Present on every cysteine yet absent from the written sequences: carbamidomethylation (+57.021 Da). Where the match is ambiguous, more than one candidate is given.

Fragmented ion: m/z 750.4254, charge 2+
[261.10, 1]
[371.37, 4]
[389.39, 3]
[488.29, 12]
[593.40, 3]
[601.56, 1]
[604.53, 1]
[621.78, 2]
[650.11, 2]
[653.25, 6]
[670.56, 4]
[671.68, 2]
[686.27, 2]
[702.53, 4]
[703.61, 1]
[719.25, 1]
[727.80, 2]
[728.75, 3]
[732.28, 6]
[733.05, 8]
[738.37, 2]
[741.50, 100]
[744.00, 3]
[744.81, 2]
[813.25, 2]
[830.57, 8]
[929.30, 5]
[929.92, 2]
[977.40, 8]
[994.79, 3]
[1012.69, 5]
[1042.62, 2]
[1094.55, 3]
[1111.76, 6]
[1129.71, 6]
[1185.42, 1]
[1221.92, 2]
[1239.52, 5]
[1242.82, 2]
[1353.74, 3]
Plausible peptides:
1) QEISLVQTIVQNK | secure
Mods: none | Formula: C65H114N18O22 | Calculated mass: 1498.8355 Da | Precursor error: +0.5 ppm | Intensity explained: 68% | Observed mass: 1498.836 Da
Peak labels: {"389.39": "y(3)", "488.29": "y(4)", "601.56": "y(5)", "653.25": "b(6)-NH3", "670.56": "b(6)", "671.68": "b(6) isotope", "702.53": "y(6)", "703.61": "y(6) isotope", "741.50": "parent-H2O++", "830.57": "y(7)", "994.79": "b(9)-H2O", "1012.69": "b(9)", "1094.55": "b(10)-NH3", "1129.71": "y(10)", "1242.82": "y(11)"}

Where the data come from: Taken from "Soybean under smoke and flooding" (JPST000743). Conditions of this sample: organism: Glycine max. Enzyme used for proteolysis: trypsin. What were the spectra measured on? LTQ Orbitrap. Low-resolution MS/MS; allow 0.5 m/z on fragment masses.